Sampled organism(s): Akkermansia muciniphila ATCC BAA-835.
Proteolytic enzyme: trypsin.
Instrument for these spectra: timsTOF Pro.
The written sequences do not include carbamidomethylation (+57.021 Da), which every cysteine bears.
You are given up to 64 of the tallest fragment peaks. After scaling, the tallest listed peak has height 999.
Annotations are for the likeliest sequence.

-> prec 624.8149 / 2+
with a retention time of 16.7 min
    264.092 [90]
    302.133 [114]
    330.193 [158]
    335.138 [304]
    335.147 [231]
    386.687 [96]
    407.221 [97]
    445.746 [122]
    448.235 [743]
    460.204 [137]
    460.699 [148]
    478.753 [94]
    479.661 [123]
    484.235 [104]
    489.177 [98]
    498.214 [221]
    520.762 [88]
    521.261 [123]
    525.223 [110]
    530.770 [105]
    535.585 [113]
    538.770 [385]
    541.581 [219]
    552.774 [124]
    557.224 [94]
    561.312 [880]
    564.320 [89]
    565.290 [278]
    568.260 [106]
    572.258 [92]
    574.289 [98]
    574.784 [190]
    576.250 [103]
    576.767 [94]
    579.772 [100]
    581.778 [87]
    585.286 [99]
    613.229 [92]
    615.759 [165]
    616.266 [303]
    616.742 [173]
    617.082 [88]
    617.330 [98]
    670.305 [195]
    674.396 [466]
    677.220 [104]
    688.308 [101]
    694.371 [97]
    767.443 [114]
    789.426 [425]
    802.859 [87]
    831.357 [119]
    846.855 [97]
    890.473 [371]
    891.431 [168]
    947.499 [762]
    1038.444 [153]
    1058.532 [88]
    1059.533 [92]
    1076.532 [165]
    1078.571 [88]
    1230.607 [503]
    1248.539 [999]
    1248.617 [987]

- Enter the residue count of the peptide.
  It contains 11 residues.

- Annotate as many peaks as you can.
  {"y2 +CR": 335.147, "y3 +I": 448.235, "y4 +I": 561.312, "y5 +L": 674.396, "y6 +D": 789.426, "y7 +T": 890.473, "y7²⁺": 445.746, "y8 +G": 947.499, "y9 +E": 1076.532, "y9²⁺": 538.770, "y10²⁺ +A": 574.289, "b3 +TAE": 302.133, "b5 +GT": 460.204, "b7 +DL": 688.308, "y9-H2O": 1058.532, "y10-H2O²⁺": 565.290, "b6-H2O": 557.224, "b7-H2O": 670.305, "prec": 1248.617, "y9-H2O+i": 1059.533}

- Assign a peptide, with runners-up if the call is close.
  TAEGTDLIICR
Confidence in the match: firm

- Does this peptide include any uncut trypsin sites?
  No missed sites.

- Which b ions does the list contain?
  b3, b5 and b7.

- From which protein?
  Aminomethyltransferase (gcvT, B2UNH2), residues 178 to 188.